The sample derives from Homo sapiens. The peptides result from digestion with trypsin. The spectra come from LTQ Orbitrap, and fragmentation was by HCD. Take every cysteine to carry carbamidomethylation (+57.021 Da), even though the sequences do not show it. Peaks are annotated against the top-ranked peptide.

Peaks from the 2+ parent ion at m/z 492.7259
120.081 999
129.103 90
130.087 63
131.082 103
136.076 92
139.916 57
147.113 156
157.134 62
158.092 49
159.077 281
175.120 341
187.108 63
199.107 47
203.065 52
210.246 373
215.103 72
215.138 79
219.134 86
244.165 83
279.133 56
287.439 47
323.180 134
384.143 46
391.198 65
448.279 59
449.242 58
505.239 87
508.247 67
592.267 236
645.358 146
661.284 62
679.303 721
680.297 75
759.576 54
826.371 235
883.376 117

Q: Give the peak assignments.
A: imm F (120.081); a2 (131.082); y1-NH3 (158.092); b2 (159.077); y1 (175.120); y3 (391.198); y4 (505.239); y5 (592.267); y6 (679.303); y7 (826.371)

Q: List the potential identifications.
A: TGFSSNSER [0.99]

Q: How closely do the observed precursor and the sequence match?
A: Error in ppm: +6.5 (calculated m/z 492.7227).

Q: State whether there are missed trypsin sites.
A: None were missed.

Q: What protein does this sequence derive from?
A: Protein phosphatase 1G (PPM1G, O15355), residues 212 to 220.

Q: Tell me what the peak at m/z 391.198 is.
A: m/z 391.198: y3, the last 3 residues (SER), charge 1+.